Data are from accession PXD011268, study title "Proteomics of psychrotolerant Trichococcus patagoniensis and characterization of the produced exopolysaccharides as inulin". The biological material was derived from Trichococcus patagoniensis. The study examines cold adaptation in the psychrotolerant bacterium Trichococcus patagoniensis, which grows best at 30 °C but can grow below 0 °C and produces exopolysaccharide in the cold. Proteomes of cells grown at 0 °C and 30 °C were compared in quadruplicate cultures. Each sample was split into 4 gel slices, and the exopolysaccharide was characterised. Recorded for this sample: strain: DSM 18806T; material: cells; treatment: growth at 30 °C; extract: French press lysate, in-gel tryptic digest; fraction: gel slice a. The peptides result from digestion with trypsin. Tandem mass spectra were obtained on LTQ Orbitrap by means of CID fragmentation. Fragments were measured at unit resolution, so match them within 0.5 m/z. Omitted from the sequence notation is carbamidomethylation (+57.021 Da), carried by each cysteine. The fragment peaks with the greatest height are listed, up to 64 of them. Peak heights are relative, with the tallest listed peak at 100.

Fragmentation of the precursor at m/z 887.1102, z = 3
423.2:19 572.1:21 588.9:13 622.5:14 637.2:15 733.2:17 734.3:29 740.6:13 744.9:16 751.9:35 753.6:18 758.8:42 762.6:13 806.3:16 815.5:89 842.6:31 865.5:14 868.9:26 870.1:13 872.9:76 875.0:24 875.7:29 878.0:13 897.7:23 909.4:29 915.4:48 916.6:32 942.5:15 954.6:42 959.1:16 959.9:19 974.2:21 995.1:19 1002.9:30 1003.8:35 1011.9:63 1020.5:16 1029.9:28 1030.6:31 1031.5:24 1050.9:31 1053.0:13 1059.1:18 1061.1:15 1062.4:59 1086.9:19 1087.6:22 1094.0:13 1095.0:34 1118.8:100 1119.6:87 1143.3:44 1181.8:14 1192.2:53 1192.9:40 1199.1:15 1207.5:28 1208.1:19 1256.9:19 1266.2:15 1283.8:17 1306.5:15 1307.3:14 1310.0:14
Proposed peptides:
* SKVIDGLEPITAEYLDYDTLM(ox)EK [very high, 99%]
Modifications: oxidation on M21; Precursor mass error: +3.8 ppm; Share of listed intensity explained: 46%; Backbone bonds with an ion: 13 of 22
Fragment assignments: 1118.8 is b20++ | 815.5 is b15++ | 872.9 is b16++ | 1011.9 is b18++ | 1062.4 is b19++ | 915.4 is y7 | 1143.3 is y9 | 758.8 is b14++ | 954.6 is b17++ | 1192.9 is b21++ | 842.6 is b8 | 1030.6 is y17++ or y8 | 734.3 is y6-H2O | 909.4 is y15++ | 974.2 is y16++ | 423.2 is y3 | 753.6 is y12++ | 1059.1 is y18++ | 637.2 is y5 | 1306.5 is y10